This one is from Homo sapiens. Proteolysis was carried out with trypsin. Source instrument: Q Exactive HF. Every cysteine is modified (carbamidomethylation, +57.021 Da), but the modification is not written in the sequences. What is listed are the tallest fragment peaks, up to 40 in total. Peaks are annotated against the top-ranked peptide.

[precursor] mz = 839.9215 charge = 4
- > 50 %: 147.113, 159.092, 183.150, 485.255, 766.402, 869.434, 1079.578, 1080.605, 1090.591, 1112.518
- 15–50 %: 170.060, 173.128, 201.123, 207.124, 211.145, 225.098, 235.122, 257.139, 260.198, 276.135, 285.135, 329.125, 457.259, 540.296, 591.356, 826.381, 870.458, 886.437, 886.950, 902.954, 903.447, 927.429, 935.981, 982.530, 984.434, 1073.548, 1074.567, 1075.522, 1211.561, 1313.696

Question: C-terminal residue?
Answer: Lysine, written K.

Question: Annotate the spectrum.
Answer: 1112.518 b10, 1079.578 y9, 147.113 y1, 485.255 b4, 869.434 y7, 183.150 internal PL-CO, 1313.696 y11, 1211.561 b11, 457.259 a4, 173.128 a2, 260.198 y2, 1073.548 y18(2+), 591.356 y5, 540.296 y9(2+), 984.434 b9, 886.437 y15(2+), 235.122 internal HP, 276.135 internal FQ, 982.530 y8, 211.145 internal PL, 257.139 internal FH-CO, 201.123 b2, 285.135 internal FH, 935.981 y16(2+), 225.098 internal SH, 826.381 b7, 927.429 b8, 207.124 internal HP-CO

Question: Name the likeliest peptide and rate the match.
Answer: SLFHPEDTGQVFQVSHSFPHPLYDMSLLK 99%

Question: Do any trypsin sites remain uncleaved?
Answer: Missed cleavages: none.